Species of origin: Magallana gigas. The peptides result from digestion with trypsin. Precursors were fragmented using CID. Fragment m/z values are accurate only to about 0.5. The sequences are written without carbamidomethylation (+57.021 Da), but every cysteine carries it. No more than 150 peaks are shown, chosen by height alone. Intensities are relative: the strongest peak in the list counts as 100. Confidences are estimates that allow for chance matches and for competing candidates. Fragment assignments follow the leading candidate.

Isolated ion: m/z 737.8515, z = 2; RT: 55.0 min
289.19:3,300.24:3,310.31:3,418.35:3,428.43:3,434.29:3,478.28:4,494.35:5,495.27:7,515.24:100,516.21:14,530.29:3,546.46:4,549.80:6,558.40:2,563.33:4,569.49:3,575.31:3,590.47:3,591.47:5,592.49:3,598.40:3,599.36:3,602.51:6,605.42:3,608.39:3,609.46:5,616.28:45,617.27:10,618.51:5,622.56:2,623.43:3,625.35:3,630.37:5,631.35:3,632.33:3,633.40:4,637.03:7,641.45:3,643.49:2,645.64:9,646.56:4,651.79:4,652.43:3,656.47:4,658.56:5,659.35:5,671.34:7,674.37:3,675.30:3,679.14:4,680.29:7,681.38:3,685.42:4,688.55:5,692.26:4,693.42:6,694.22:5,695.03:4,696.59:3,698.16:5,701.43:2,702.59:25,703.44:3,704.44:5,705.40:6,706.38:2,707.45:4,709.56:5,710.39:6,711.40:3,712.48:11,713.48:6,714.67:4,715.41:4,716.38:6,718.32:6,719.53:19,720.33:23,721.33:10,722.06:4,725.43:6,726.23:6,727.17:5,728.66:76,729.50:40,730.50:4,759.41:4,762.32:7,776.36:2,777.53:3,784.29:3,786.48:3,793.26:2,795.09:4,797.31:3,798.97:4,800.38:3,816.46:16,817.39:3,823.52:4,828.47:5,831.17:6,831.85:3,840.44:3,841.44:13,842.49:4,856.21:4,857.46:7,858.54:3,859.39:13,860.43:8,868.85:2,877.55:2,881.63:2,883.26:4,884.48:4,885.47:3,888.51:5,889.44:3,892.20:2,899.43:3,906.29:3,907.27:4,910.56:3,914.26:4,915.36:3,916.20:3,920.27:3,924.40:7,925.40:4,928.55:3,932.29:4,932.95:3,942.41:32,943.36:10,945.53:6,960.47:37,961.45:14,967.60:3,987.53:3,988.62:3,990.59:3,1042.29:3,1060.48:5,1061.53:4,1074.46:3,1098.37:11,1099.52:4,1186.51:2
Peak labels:
289.19: y2 +NR
515.24: y4 +PE
616.28: y5 +T
816.46: y7 +SL
1060.48: y9 +DE
645.64: y11²⁺ +TE
702.59: y12²⁺ +L
530.29: b5
659.35: b6 +E
859.39: b8 +SL
960.47: b9 +T
1186.51: b11 +PE
841.44: b8-H2O
942.41: b9-H2O
728.66: precursor-H2O²⁺
516.21: y4 isotope
617.27: y5 isotope
817.39: y7 isotope
842.49: b8-H2O isotope
860.43: b8 isotope
943.36: b9-H2O isotope
961.45: b9 isotope
1061.53: y9 isotope
Putative IDs:
1. ALTEDESLTPENR | firm, 99%
Formula: C60H99N17O26; Intensity explained: 44%; Backbone bonds with an ion: 8 of 12; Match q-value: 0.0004